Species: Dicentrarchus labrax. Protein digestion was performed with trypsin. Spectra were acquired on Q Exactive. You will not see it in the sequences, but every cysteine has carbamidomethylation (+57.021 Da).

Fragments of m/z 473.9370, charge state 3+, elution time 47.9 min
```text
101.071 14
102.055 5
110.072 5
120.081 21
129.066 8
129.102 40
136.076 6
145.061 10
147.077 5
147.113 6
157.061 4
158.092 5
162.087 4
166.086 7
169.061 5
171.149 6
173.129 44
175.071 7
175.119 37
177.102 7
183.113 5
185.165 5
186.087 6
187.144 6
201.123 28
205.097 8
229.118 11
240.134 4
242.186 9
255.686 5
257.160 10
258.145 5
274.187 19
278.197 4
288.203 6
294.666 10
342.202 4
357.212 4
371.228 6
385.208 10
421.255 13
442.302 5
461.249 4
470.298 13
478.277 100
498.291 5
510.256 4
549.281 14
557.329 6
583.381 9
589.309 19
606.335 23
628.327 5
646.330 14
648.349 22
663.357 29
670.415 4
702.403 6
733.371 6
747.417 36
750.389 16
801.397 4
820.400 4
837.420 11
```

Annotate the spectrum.
  175.12 y1 +R
  274.19 y2 +V
  421.26 y3 +F
  478.28 y4 +G
  606.34 y5 +Q
  663.36 y6 +G
  750.39 y7 +S
  837.42 y8 +S
  242.19 b2 +LK
  371.23 b3 +E
  470.30 b4 +V
  583.38 b5 +L
  670.42 b6 +S
  158.09 y1-NH3
  257.16 y2-NH3
  461.25 y4-NH3
  589.31 y5-NH3
  646.33 y6-NH3
  820.40 y8-NH3
  442.30 a4
  145.06 int SG
  147.08 int SS-CO
  157.06 int SS-H2O
  173.13 int LS-CO
  175.07 int SS
  177.10 int GF-CO
  183.11 int LS-H2O
  186.09 int GQ
  201.12 int LS
  205.10 int GF
  229.12 int EV
  240.13 int KE-H2O
  258.15 int KE
  342.20 int EVL
  357.21 int KEV
  101.07 Imm-Q
  102.06 Imm-E
  120.08 Imm-F

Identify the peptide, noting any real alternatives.
* LKEVLSSGQGFVR 98%